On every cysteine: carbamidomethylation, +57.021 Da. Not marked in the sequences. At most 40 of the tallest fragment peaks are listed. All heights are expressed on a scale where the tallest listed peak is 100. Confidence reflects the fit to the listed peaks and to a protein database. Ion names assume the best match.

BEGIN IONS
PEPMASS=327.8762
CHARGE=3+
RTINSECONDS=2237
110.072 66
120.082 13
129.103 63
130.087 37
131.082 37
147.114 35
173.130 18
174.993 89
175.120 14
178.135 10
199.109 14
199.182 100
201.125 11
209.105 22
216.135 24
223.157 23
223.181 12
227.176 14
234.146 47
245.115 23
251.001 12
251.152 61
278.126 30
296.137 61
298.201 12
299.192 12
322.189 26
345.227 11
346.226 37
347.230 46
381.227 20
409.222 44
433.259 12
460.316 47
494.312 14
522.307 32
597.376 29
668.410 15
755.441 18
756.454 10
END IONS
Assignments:
147.114  y1
234.146  y2
347.230  y3
460.316  y4
597.376  y5
299.192  y5²⁺
668.410  y6
755.441  y7
227.176  b2
522.307  b5
129.103  y1-H2O
130.087  y1-NH3
216.135  y2-H2O
199.182  a2
494.312  a5
173.130  int(LS-CO)
201.125  int(LS)
209.105  int(AH)
223.157  int(HL-CO)
251.152  int(HL)
278.126  int(SAH-H2O)
296.137  int(SAH)
322.189  int(AHL)
409.222  int(LSAH)
110.072  H immonium
Best hit: LLSAHLLSK [99%]
Intensity explained: 73%
Bonds covered: 7 of 8
Protein: ER degradation-enhancing alpha-mannosidase-like protein 2 (EDEM2, Q9BV94)
Taxon: Homo sapiens
Precursor neutral mass: 980.607 Da

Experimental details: Species of origin: Homo sapiens. The technique used to fragment the peptides was HCD.